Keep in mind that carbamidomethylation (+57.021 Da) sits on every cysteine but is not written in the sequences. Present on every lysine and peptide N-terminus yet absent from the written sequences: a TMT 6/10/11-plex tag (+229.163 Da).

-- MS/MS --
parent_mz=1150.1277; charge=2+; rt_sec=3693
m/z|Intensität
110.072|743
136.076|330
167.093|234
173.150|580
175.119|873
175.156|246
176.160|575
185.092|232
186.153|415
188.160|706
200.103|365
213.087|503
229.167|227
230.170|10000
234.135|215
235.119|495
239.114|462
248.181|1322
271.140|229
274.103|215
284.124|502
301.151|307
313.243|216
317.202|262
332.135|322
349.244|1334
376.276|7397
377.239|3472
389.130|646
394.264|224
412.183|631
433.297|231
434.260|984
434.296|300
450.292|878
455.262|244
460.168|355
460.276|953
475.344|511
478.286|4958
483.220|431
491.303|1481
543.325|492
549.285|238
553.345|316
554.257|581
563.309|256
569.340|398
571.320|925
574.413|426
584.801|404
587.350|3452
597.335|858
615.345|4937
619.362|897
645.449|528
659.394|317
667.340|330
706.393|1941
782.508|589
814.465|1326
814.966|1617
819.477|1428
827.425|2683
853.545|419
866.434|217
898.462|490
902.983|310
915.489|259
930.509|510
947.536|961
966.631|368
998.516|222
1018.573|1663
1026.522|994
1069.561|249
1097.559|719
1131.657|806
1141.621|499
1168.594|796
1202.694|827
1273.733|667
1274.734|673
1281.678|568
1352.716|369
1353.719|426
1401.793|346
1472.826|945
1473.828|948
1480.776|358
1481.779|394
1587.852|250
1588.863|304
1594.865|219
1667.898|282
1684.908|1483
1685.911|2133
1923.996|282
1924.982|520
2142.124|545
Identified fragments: 110.072 [H immonium]; 185.092 [int PD-CO]; 200.103 [int AQ]; 213.087 [int PD]; 230.170 [cleaved tag]; 235.119 [int HP]; 239.114 [int TH]; 271.140 [int AQA]; 284.124 [int PDA]; 349.244 [a1]; 376.276 [y1]; 377.239 [b1]; 412.183 [int PDAQ]; 450.292 [a2]; 460.276 [b2-H2O]; 478.286 [b2]; 483.220 [int PDAQA]; 491.303 [y2]; 549.285 [b8++]; 554.257 [int PDAQAA]; 584.801 [b9++]; 587.350 [a3]; 597.335 [b3-H2O]; 615.345 [b3]; 619.362 [y3]; 706.393 [y4]; 819.477 [y5]; 827.425 [b5]; 898.462 [b6]; 930.509 [y6-NH3]; 947.536 [y6]; 1018.573 [y7]; 1026.522 [b7]; 1069.561 [a8]; 1097.559 [b8]; 1131.657 [y8]; 1141.621 [parent-NH3++]; 1168.594 [b9]; 1202.694 [y9]; 1273.733 [y10]; 1274.734 [y10 M+1]; 1281.678 [b10]; 1352.716 [b11]; 1353.719 [b11 M+1]; 1401.793 [y11]; 1472.826 [y12]; 1473.828 [y12 M+1]; 1480.776 [b12]; 1481.779 [b12 M+1]; 1587.852 [y13]; 1588.863 [y13 M+1]; 1684.908 [y14]; 1685.911 [y14 M+1]
Peptide: FTHPDAQAALAQLSQDK
Match confidence: almost certain, 99%
Precursor error: +1.5 ppm
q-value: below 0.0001
Observed mass: 2298.241 Da
Order not shown by the fragments: none

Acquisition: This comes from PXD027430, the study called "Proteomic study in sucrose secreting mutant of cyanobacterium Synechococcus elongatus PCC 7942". The sample under study is from Synechococcus elongatus PCC 7942 = FACHB-805. The sample: strain: PCC 7942. Cleaved with trypsin. Note that the instrument was Q Exactive HF.